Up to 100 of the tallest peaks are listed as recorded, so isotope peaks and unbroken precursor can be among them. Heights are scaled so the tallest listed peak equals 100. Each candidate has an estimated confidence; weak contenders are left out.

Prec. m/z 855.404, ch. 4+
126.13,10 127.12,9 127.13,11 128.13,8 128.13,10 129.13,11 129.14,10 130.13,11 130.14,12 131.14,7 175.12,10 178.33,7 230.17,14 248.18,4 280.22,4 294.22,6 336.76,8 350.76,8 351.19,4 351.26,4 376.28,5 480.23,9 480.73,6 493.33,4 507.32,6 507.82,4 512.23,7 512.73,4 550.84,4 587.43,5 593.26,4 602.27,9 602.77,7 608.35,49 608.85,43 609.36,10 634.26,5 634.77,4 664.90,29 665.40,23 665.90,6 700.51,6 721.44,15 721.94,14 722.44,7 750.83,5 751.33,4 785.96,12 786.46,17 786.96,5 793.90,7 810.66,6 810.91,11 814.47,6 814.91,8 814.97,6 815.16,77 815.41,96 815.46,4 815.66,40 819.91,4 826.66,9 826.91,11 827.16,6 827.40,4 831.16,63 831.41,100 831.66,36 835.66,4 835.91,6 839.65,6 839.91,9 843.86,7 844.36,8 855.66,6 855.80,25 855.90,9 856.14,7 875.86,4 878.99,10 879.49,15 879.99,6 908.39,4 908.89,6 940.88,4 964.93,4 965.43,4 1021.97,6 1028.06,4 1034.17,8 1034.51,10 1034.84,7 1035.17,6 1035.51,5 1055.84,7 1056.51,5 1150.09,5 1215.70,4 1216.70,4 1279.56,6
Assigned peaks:
- 608.35: b7^2
- 608.85: b7^2 13C
- 664.90: b8^2
- 665.40: b8^2 13C
- 786.46: b10^2 13C
- 879.49: b12^2 13C
- 721.44: b9^2
- 721.94: b9^2 13C
- 230.17: cleaved tag
- 785.96: b10^2
- 130.14: tag reporter
- 127.13: tag reporter
- 129.13: tag reporter
- 130.13: tag reporter
- 609.36: b7^2 13C2
- 129.14: tag reporter
- 128.13: tag reporter
- 126.13: tag reporter
- 878.99: b12^2
- 175.12: y1
- 480.23: y8-CH4SO^2
- 127.12: tag reporter
- 602.27: y10-CH4SO^2
- 350.76: b2^2
- 128.13: tag reporter
- 131.14: tag reporter
- 722.44: b9^2 13C2
- 602.77: y10-CH4SO^2 13C
- 512.23: y8^2
- 879.99: b12^2 13C2
- 665.90: b8^2 13C2
- 814.47: b11^2
- 507.32: b5^2
- 814.97: b11^2 13C
- 294.22: b1^2
- 700.51: b2
- 480.73: y8-CH4SO^2 13C
- 587.43: b1
- 786.96: b10^2 13C2
- 634.26: y10^2
- 634.77: y10^2 13C
- 1215.70: b7
- 1216.70: b7 13C
- 512.73: y8^2 13C
- 550.84: b6^2
- 507.82: b5^2 13C
- 351.26: b2^2 13C
- 875.86: y15-H3PO4^2
Top hit: [TMT6plex]-K[TMT6plex]LPSESDLLEGEVT[Phospho]DEDEEAEM[Oxidation]SRR
Posterior probability: 99%
Modified residues: a TMT 6/10/11-plex tag on the N-terminus, a TMT 6/10/11-plex tag on K1, phosphorylation on T14 and oxidation on M22
Formula: C132[13C]8H231N34[15N]2O58PS
Calculated monoisotopic mass: 3417.5900 Da
Matched intensity: 42%
Bond coverage: 13 of 24
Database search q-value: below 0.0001
Source protein: Inactive phospholipase C-like protein 1 (Plcl1, Q3USB7)
Residues: 544-568
Stretches of unproven order: P3-E5, V13-D15, E16-D17, E18-R24

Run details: Species of origin: Mus musculus. Experimental condition: strain: C57BL/6J; material: quadriceps muscle; extract: TiO2 phosphopeptide enrichment (acetyl-lysine flow-through); sex: female; mixed groups: young, aged, aged + Corylin, pooled reference. Digestion of the proteins employed trypsin. For these measurements the instrument was Orbitrap Fusion Lumos.